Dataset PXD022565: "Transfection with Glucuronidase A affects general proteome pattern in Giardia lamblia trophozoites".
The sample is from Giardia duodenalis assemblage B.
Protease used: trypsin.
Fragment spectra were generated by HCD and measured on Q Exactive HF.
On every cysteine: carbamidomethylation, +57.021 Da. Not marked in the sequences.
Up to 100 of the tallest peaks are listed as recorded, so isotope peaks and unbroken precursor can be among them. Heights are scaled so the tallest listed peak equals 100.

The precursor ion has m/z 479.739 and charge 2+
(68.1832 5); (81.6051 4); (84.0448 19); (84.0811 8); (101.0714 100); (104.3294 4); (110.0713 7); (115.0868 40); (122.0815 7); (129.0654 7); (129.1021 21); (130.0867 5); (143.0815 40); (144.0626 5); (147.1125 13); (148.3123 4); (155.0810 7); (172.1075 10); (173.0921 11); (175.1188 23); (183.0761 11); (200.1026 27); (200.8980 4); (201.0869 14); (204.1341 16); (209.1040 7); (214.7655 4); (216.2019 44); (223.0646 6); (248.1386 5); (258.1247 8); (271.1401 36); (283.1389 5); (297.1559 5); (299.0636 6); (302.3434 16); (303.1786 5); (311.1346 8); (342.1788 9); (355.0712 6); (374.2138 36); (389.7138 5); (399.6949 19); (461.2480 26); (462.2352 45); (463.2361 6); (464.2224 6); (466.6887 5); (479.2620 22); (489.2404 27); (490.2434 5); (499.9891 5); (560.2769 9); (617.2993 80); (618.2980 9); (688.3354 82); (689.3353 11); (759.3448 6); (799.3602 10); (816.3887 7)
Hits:
- AAQAGADAQR (99%)
Modified residues: none
Calculated monoisotopic mass: 957.4628 Da
Share of listed intensity explained: 60%
Organism: Giardia duodenalis
Precursor neutral mass: 957.463 Da
Order not fixed by the main ion series: none
Identified fragments: [(84.0448, "Q-NH3 immonium"), (101.0714, "Q immonium"), (115.0868, "a2"), (129.0654, "internal AG"), (143.0815, "b2"), (172.1075, "internal AQ-CO"), (175.1188, "y1"), (200.1026, "internal AQ"), (271.1401, "b3"), (303.1786, "y2"), (342.1788, "b4"), (374.2138, "y3"), (399.6949, "y8-H2O++"), (489.2404, "y4"), (490.2434, "y4 isotope"), (560.2769, "y5"), (617.2993, "y6"), (618.2980, "y6 isotope"), (688.3354, "y7"), (689.3353, "y7 isotope"), (816.3887, "y8")]